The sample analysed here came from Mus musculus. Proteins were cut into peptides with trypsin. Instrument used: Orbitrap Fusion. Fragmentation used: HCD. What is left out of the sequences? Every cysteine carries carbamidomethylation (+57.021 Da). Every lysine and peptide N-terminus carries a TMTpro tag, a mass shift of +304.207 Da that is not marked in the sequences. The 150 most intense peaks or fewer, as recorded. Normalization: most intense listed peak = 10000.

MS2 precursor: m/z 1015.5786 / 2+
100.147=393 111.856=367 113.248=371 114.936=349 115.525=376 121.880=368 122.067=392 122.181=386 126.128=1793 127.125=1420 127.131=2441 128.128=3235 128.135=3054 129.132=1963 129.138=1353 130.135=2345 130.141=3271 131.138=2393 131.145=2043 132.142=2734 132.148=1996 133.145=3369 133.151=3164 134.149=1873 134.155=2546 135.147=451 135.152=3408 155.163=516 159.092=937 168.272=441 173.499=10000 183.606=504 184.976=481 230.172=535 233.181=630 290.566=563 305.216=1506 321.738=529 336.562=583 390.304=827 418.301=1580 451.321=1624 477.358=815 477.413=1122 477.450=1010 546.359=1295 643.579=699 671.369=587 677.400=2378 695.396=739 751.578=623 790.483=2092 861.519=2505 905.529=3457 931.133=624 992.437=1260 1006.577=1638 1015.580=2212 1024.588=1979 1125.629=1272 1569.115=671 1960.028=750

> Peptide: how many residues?
Residues: 13.

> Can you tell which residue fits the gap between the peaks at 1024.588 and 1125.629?
Delta = 101.041; match: threonine (T) (residue mass 101.048).

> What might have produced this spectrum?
{"IGAMLAYTPLDEK": "almost certain"}

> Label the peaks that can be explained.
126.13,reporter ion
127.13,reporter ion
127.13,reporter ion
128.13,reporter ion
128.14,reporter ion
129.13,reporter ion
129.14,reporter ion
130.14,reporter ion
130.14,reporter ion
131.14,reporter ion
131.15,reporter ion
132.14,reporter ion
132.15,reporter ion
133.15,reporter ion
133.15,reporter ion
134.15,reporter ion
134.16,reporter ion
135.15,reporter ion
135.15,reporter ion
305.22,whole tag
390.30,a1
418.30,b1
451.32,y1
546.36,b3
677.40,b4
695.40,y3
790.48,b5
861.52,b6
905.53,y5
1006.58,y6
1015.58,prec^2
1024.59,b7
1125.63,b8

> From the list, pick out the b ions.
b1, b3, b4, b5, b6, b7 and b8.

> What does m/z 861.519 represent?
It is b6 at m/z 861.519: the first 6 residues (IGAMLA), charge 1+.

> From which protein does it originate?
Mortality factor 4-like protein 1 (Morf4l1, P60762), residues 309 to 321; it is shared, with other genes numbering 1.